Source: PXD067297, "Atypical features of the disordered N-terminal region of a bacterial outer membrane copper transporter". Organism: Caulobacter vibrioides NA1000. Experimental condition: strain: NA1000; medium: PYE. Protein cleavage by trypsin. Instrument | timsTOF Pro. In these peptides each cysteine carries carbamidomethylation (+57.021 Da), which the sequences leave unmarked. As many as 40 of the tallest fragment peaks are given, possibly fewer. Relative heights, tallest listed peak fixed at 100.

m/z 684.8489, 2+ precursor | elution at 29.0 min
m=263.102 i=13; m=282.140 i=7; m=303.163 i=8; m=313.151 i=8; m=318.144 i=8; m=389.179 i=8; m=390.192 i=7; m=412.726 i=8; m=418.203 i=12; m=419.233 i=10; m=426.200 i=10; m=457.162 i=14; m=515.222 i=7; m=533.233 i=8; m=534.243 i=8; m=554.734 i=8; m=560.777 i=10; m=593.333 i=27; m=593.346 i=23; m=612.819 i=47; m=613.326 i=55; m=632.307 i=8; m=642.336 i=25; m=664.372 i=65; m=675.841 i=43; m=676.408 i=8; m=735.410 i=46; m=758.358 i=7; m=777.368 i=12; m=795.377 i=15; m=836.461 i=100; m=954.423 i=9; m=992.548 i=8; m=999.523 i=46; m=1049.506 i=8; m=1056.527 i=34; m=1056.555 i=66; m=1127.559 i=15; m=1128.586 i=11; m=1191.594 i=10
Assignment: SGPAGYTAAIYAAR (very high, 99%)
Modified residues: none | Intensity explained: 63% | Taxon: Caulobacter vibrioides | Peptide ends: one end was not made by the enzyme
Annotated peaks: y8 = 836.461; y10 = 1056.555; y6 = 664.372; y12++ iso1 = 613.326; y12++ = 612.819; y7 = 735.410; y9 = 999.523; prec-H2O++ = 675.841; y5 = 593.346; int(PAGY) = 389.179; b6 = 533.233; b4 = 313.151; b6-H2O = 515.222; b9-H2O = 758.358